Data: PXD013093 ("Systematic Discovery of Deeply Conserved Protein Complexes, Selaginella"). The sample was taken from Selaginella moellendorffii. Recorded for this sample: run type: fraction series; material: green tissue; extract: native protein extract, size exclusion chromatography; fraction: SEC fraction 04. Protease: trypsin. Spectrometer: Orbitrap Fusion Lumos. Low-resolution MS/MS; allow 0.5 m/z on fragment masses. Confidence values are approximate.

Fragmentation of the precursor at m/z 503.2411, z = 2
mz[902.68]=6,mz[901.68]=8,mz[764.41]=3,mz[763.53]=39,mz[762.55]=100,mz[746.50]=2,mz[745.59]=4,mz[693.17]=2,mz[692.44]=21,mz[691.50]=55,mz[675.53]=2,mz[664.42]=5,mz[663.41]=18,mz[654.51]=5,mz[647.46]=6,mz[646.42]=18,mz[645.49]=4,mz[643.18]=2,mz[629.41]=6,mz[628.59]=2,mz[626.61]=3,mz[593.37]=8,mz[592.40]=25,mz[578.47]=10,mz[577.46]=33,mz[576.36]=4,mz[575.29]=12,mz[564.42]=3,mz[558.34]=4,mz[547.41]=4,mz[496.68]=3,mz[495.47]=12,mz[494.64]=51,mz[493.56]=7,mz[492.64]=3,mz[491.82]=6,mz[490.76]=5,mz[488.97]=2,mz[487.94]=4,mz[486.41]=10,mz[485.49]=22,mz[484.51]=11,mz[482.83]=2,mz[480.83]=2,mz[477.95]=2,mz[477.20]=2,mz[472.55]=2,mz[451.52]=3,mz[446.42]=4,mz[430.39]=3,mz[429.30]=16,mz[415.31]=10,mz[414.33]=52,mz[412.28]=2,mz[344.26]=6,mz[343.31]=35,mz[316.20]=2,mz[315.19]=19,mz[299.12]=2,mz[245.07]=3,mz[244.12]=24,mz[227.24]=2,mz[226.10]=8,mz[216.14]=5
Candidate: NEANYAPAR
Probability: 99%
Other possibilities: n/a
Elemental formula: C42H64N14O15
Theoretical neutral mass: 1004.4676 Da
Intensity explained: 77%
Cleavages seen: 6 of 8
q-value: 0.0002
Measured neutral mass: 1004.468 Da
Residues the ladder does not order: P7-R9
Interpreted peaks: 216.14 a2, 226.10 b2-H2O, 244.12 b2, 315.19 b3, 343.31 y3, 412.28 b4-NH3, 414.33 y4, 415.31 y4 13C, 429.30 b4, 430.39 b4 13C, 446.42 y8++, 494.64 parent-H2O++, 575.29 b5-NH3, 576.36 b5-NH3 13C, 577.46 y5, 578.47 y5 13C, 592.40 b5, 593.37 b5 13C, 646.42 b6-NH3, 647.46 b6-NH3 13C, 663.41 b6, 664.42 b6 13C, 691.50 y6, 692.44 y6 13C, 762.55 y7, 763.53 y7 13C